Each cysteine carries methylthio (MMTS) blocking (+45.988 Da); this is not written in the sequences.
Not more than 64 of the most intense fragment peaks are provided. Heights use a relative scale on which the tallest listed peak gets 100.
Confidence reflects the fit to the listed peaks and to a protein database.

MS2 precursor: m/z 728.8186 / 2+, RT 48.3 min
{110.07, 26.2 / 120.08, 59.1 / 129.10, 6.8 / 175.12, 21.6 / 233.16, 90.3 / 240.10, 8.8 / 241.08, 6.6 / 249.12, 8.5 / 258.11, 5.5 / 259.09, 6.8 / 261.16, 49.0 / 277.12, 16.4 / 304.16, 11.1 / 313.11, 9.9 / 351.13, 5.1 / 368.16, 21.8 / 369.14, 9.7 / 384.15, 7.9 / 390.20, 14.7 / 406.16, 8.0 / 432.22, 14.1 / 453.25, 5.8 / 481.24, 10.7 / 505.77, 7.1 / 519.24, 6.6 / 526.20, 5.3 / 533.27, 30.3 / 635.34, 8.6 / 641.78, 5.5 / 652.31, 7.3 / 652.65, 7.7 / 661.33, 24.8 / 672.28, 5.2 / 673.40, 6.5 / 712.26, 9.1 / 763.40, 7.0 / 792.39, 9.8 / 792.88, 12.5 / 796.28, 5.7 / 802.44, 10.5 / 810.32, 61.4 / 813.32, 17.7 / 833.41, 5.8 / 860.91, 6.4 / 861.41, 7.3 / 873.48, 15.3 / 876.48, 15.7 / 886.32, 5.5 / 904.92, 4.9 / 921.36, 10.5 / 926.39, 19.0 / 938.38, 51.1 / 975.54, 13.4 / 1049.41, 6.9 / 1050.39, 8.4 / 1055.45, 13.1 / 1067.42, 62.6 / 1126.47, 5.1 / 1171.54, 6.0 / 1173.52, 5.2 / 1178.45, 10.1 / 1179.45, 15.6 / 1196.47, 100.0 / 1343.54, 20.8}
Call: IFEEQCQTQER, firm
Molecular formula: C59H93N17O22S2 | Error: +7.1 ppm | Bond coverage: 10 of 10 | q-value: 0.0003 | Neutral mass: 1455.623 Da | Order not fixed by the main ion series: none
Fragment ions: y1 at 175.12, y2 at 304.16, y3 at 432.22, y4 at 533.27, y5 at 661.33, y6 at 810.32, y7 at 938.38, y8 at 1067.42, y9 at 1196.47, y10 at 1343.54, y10 2+ at 672.28, b2 at 261.16, b3 at 390.20, b4 at 519.24, y7-NH3 at 921.36, y8-H2O at 1049.41, y8-NH3 at 1050.39, y9-H2O at 1178.45, a2 at 233.16, int EQ-H2O at 240.10, int EE-H2O at 241.08, int FE-CO at 249.12, int EQ at 258.11, int EE at 259.09, int FE at 277.12, int FEE at 406.16, imm. F at 120.08

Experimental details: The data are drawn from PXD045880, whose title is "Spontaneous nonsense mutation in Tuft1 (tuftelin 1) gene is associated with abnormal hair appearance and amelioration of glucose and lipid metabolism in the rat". Sampled organism(s): Rattus norvegicus. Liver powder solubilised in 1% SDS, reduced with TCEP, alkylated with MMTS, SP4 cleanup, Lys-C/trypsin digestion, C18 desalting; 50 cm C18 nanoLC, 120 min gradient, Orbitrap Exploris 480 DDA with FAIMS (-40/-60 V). Recorded for this sample: strain: BXH6 recombinant inbred; material: liver; genotype: Tuft1 nonsense mutant. Digested with trypsin. The peptide ions were fragmented by HCD; the mass spectrometer was Orbitrap Exploris 480.